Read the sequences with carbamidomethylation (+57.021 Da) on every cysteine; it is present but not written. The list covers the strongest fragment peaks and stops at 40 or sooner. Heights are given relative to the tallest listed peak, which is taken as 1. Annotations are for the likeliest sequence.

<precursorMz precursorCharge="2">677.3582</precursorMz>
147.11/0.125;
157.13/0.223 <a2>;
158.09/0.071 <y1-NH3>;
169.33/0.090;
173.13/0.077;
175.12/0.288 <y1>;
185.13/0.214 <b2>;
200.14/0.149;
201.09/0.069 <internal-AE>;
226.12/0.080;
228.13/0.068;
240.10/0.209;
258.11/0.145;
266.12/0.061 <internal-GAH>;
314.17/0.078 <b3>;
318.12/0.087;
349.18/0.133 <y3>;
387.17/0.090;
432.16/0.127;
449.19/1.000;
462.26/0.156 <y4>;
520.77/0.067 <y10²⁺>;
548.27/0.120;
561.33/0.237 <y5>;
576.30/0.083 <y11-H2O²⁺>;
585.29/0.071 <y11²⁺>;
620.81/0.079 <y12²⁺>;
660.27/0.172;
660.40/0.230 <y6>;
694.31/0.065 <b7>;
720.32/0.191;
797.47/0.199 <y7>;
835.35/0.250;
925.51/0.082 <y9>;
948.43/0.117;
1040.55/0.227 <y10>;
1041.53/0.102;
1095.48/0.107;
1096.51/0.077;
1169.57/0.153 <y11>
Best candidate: LAEDGAHVVISSR
Confidence: very high, 99%
Other contenders: none close
Monoisotopic mass: 1352.7048 Da | Matched intensity: 45% | Cleavages seen: 10 of 12 | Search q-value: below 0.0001 | From protein: Dehydrogenase/reductase SDR family member 4 (Dhrs4, Q8VID1) | Organism: Rattus norvegicus | Order not shown by the fragments: G5-A6

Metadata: The sample comes from Rattus norvegicus. Conditions of this sample: strain: Sprague-Dawley; material: liver; treatment: disulfiram; dose: 100 mg/kg body weight; medium: standard diet; time: 12 weeks. Digestion: trypsin. Instrument = Q Exactive; fragmentation = HCD.